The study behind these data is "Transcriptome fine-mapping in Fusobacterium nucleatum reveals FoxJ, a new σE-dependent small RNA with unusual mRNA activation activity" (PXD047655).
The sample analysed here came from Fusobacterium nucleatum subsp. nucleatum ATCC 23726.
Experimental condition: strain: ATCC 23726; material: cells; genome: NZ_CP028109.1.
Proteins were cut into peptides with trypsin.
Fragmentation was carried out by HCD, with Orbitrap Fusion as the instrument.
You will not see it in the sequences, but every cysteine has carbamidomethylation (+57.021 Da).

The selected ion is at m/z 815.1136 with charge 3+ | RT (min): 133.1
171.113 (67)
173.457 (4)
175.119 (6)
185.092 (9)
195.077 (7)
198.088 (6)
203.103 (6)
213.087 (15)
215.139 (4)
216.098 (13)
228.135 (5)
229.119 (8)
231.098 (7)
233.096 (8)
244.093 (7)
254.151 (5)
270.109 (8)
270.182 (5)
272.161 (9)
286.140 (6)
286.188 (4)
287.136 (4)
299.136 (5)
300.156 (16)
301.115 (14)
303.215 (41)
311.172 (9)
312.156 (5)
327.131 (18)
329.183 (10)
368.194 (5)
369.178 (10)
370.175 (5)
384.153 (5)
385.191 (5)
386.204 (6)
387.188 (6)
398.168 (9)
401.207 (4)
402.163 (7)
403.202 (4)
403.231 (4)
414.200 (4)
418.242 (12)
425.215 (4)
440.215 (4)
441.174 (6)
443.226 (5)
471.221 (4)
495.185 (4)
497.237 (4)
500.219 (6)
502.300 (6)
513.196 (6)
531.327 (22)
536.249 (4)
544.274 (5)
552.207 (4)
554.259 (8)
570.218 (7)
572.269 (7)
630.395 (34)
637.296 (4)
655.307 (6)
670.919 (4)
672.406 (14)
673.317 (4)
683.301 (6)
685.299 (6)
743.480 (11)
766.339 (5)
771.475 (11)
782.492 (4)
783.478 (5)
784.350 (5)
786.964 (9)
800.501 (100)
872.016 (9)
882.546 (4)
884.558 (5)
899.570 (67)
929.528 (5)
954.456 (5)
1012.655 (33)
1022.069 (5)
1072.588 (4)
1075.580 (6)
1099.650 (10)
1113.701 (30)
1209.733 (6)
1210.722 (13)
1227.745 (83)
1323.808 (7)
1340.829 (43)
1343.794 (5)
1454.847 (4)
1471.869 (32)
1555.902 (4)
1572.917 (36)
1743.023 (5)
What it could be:
* AVETGGADGLTMINTLVGIVLDRK	0.99
Mods: none; Elemental formula: C105H183N29O35S; Calculated monoisotopic mass: 2442.3152 Da; Intensity explained: 76%; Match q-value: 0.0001; Source protein: Dihydroorotate dehydrogenase B (NAD(+)), catalytic subunit (pyrD, Q8RG85); Residues: 180-203; Organism: Fusobacterium nucleatum
Fragment annotation: 800.50: y7, 1227.75: y11, 171.11: b2, 899.57: y8, 1340.83: y12, 303.22: y2, 1572.92: y14, 630.40: y5, 1012.66: y9, 1471.87: y13, 1113.70: y10, 531.33: y4, 300.16: b3, 213.09: int(ET-H2O), 301.12: int(GGAD), 216.10: int(NT), 1210.72: y11-NH3, 418.24: y3, 743.48: y6, 329.18: int(INT), 272.16: a3, 311.17: int(INT-H2O), 872.02: y16^2, 786.96: y14^2, 229.12: int(VE), 233.10: int(TM), 1323.81: y12-NH3, 231.10: int(ET), 244.09: int(GAD), 1209.73: y11-H2O, 683.30: b8-H2O, 203.10: int(ET-CO), 198.09: int(NT-H2O), 286.14: int(DGL), 387.19: int(VETG), 783.48: y7-NH3, 228.14: int(IN), 270.18: int(LVG), 954.46: b11-H2O, 1022.07: y20^2, 929.53: y17^2, 1743.02: y16, 1555.90: y14-NH3, 401.21: b4, 440.22: b5-H2O, 497.24: b6-H2O, 882.55: y8-NH3, 286.19: y2-NH3, 782.49: y7-H2O, 1454.85: y13-NH3, 287.14: int(TGGA), 1072.59: y21^2, 215.14: int(LT), 403.20: int(GLTM), 670.92: y12^2